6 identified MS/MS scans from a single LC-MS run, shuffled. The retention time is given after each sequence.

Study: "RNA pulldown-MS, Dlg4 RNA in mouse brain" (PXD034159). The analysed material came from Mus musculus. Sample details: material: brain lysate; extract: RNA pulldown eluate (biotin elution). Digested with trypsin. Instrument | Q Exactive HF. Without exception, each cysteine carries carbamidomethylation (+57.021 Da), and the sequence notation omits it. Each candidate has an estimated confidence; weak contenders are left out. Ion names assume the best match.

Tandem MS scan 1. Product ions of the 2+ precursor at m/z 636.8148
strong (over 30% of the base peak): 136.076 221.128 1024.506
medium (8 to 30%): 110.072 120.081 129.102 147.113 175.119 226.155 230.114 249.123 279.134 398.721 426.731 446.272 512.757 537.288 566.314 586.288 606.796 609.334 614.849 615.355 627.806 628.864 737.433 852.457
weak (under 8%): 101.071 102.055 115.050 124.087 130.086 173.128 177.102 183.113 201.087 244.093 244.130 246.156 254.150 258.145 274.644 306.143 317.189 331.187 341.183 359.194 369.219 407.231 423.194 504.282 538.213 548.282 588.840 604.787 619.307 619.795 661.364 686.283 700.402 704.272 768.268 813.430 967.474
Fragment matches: 221.13 (a2), 136.08 (Imm-Y), 1024.51 (y9), 175.12 (y1), 609.33 (y5), 512.76 (y9^2), 586.29 (y10^2), 120.08 (Imm-F), 446.27 (y4), 249.12 (b2), 627.81 (precursor-H2O^2), 737.43 (y6), 852.46 (y7), 426.73 (y7^2), 246.16 (y2), 244.13 (int DK), 306.14 (b3), 369.22 (y6^2)
Sequence: TFGDDKYSLAR
Assignment confidence: 0.99
RT (min): 30.1

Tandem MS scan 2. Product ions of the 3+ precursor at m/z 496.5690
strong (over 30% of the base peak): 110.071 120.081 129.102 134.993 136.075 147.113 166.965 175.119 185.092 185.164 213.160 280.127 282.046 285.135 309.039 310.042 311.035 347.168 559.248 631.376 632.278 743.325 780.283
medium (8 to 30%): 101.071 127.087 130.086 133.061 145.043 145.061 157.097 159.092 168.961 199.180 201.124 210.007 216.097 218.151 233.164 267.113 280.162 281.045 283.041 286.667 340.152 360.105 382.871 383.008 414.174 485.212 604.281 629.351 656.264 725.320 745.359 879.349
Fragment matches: 120.08 (Imm-F), 559.25 (y5), 175.12 (y1), 632.28 (b5), 110.07 (Imm-H), 743.33 (y7), 347.17 (y3), 280.13 (y5^2), 285.14 (b2), 485.21 (b4), 414.17 (b3), 745.36 (b6), 725.32 (y7-H2O)
Sequence: FHEAFIPSPDGDR
Assignment confidence: 0.99
RT (min): 38.7

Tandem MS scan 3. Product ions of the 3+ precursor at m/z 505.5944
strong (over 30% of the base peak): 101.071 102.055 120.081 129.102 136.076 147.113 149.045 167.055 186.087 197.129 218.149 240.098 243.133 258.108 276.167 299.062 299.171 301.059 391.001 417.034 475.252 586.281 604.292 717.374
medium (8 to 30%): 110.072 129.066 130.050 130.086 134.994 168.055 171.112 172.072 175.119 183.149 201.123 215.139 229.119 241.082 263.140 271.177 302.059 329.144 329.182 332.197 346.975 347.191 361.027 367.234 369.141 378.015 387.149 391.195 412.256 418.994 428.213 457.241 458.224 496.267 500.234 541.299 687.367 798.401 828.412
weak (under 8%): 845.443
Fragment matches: 299.17 (b3), 604.29 (y5), 102.06 (Imm-E), 101.07 (Imm-Q), 717.37 (y6), 147.11 (y1), 129.10 (y1-H2O), 218.15 (y2), 475.25 (y4), 586.28 (y5-H2O), 329.18 (y3-H2O), 130.09 (y1-NH3), 369.14 (int EEQ-H2O), 201.12 (y2-NH3), 541.30 (b5), 458.22 (y4-NH3), 457.24 (y4-H2O), 412.26 (b4), 828.41 (y7-NH3), 428.21 (int GQLE), 329.14 (int QEA), 347.19 (y3), 500.23 (int QLEE), 798.40 (b7), 387.15 (int EEQ), 271.18 (a3), 171.11 (b2), 845.44 (y7)
Sequence: IGQLEEQLEQEAK
Assignment confidence: 0.99
RT (min): 39.7

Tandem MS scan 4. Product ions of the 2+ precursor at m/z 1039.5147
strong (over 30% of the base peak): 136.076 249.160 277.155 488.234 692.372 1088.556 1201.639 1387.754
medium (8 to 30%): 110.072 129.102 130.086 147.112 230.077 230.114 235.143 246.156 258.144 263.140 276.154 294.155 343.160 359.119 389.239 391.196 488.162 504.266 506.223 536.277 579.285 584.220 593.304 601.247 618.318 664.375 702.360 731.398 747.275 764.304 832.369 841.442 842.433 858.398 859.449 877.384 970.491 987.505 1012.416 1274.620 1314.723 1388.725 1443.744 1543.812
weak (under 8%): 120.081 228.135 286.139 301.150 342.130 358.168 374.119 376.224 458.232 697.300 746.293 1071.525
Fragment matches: 1088.56 (y9), 136.08 (Imm-Y), 249.16 (a2), 1201.64 (y10), 277.16 (b2), 276.15 (y2), 859.45 (y7), 731.40 (y6), 1314.72 (y11), 970.49 (y8-NH3), 258.14 (y2-H2O), 147.11 (y1), 359.12 (int NDE), 343.16 (int LND), 230.08 (int ND), 987.51 (y8), 877.38 (b7), 230.11 (int TQ), 506.22 (b4), 1443.74 (y12), 504.27 (y4), 389.24 (y3), 488.16 (int NDEE), 747.28 (b6-NH3), 130.09 (y1-NH3), 391.20 (b3), 129.10 (y1-H2O), 764.30 (b6), 841.44 (y7-H2O), 842.43 (y7-NH3), 746.29 (b6-H2O), 228.14 (int LN), 374.12 (int DEE), 1071.53 (y9-NH3), 358.17 (int TQQ)
Sequence: YLNDEELITQQLNDLEK
Assignment confidence: 0.99
Likely interfering peptide: GIDIHGVPYVINVTLPDEK [z=2] - 286.14 (b3), 488.23 (y4), 536.28 (b5), 593.30 (b6), 692.37 (b7), 702.36 (y6)
RT (min): 60.9

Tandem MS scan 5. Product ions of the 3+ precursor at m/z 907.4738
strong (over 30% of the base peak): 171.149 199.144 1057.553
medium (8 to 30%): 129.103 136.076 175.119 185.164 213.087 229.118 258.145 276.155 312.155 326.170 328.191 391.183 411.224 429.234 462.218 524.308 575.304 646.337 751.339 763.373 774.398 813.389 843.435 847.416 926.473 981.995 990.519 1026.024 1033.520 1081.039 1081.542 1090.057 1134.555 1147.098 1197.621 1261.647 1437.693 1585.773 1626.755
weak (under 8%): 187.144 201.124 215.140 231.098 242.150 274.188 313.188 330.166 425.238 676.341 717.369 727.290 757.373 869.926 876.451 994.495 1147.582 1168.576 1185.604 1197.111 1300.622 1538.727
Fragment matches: 171.15 (a2), 199.14 (b2), 1057.55 (y10), 276.16 (y2), 411.22 (b4-H2O), 1081.54 (y20-NH3^2), 1026.02 (y19^2), 429.23 (b4), 462.22 (y4), 1090.06 (y20^2), 258.15 (y2-H2O), 1261.65 (y23^2), 1197.62 (y22^2 isotope), 213.09 (int ET-H2O), 328.19 (b3), 990.52 (y18^2), 524.31 (b5-H2O), 646.34 (y6), 982.00 (y18-NH3^2), 774.40 (y7), 813.39 (y15^2), 1437.69 (y13), 391.18 (y3), 926.47 (y17^2), 575.30 (y5), 229.12 (int VE), 129.10 (y1-H2O), 1081.04 (y20-H2O^2), 312.16 (int VET-H2O), 757.37 (y7-NH3), 869.93 (y16^2), 1197.11 (y22^2), 1300.62 (y12), 242.15 (int IQ), 1168.58 (y11-NH3), 1538.73 (y14), 201.12 (int LS), 231.10 (int ET), 313.19 (int IQA), 1185.60 (y11), 187.14 (int TI-CO), 330.17 (int VET), 215.14 (int TI)
Sequence: VVETIQAQLLSTHDQPSVQALADEK
Assignment confidence: 0.99
RT (min): 51.4

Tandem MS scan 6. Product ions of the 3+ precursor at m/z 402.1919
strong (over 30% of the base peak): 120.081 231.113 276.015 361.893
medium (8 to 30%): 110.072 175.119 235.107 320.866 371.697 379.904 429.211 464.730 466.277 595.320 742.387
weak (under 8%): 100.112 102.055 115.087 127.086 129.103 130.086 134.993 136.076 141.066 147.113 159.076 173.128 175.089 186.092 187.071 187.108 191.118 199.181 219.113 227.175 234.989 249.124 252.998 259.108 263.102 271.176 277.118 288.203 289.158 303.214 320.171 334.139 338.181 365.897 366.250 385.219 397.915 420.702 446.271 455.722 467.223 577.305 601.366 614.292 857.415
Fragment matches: 120.08 (Imm-F), 371.70 (y5^2), 595.32 (y4), 466.28 (y3), 464.73 (y7^2), 742.39 (y5), 429.21 (y6^2), 249.12 (a2), 129.10 (y1-H2O), 147.11 (y1), 857.42 (y6), 130.09 (y1-NH3), 102.06 (a1), 259.11 (b2-H2O), 136.08 (Imm-Y), 277.12 (b2), 420.70 (y6-NH3^2), 577.31 (y4-H2O), 334.14 (int FAD), 303.21 (y2), 289.16 (y4-H2O^2), 455.72 (y7-H2O^2)
Sequence: EFADFEYRK
Assignment confidence: 0.99
RT (min): 33.8